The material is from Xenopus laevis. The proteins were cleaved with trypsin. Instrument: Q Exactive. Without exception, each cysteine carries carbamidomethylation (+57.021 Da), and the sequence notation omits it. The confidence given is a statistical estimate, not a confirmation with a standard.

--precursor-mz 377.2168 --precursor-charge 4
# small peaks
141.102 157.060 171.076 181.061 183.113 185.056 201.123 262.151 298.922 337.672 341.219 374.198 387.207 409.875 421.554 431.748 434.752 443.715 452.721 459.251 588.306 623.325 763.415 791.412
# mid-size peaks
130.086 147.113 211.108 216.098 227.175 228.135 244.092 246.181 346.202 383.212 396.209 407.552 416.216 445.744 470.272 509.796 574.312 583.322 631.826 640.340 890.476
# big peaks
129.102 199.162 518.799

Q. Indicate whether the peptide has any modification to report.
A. No, none.

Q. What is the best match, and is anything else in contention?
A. LLNEPAERHTVVK, 0.99

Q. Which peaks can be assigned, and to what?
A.
mz,ion
147.113,y1
246.181,y2
434.752,y7 2+
470.272,y8 2+
518.799,y9 2+
346.202,y9 3+
583.322,y10 2+
640.340,y11 2+
227.175,b2
341.219,b3
129.102,y1-H2O
130.086,y1-NH3
509.796,y9-H2O 2+
574.312,y10-H2O 2+
631.826,y11-NH3 2+
183.113,int. TV-H2O
201.123,int. TV
216.098,int. NE-CO
228.135,int. LN
244.092,int. NE

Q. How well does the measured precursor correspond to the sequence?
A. With a calculated m/z of 377.2163, the error comes to +1.3 ppm.

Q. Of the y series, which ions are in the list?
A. y1, y2, y7, y8, y9, y10 and y11.

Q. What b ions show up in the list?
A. b2 and b3.

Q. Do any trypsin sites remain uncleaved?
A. 1 (after R8).